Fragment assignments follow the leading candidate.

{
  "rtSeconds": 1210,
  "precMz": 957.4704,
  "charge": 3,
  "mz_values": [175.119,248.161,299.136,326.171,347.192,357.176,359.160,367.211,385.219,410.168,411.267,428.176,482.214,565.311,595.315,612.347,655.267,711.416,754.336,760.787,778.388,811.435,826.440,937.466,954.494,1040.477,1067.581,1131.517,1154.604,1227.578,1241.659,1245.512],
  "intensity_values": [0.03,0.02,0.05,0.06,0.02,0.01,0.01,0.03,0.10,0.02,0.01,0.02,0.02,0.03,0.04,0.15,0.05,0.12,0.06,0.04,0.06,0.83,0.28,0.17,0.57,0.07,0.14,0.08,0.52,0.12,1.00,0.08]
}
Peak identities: 248.161 (y2+ +TK), 385.219 (y3+ +H), 612.347 (y5+ +NI), 711.416 (y6+ +V), 826.440 (y7+ +D), 954.494 (y8+ +Q), 1067.581 (y9+ +L), 1154.604 (y10+ +S), 1241.659 (y11+ +S), 367.211 (y3-H2O+), 595.315 (y5-NH3+), 937.466 (y8-NH3+), 655.267 (b7-H2O+), 299.136 (int SPN), 326.171 (int PDL), 357.176 (int LQD), 428.176 (int PNSE)
Possible identities:
* ASPNSESGTVSSSPDLLSSLQDVNIHTK, probability 0.90
Calculated mass: 2869.3941 Da; Error: -1.7 ppm; Share of listed intensity explained: 69%; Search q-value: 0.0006; Source protein: P-type Ca(2+) transporter (BN1205_025160, B6KJD0); Position in protein: 17-44; Organism: Toxoplasma gondii; Precursor neutral mass: 2869.389 Da; Stretches of unproven order: A1-L17, N24-I25, T27-K28

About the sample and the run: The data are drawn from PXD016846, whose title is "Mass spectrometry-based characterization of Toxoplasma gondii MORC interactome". The study's record names Toxoplasma gondii RH and Toxoplasma gondii PRU. Protein digestion was performed with trypsin.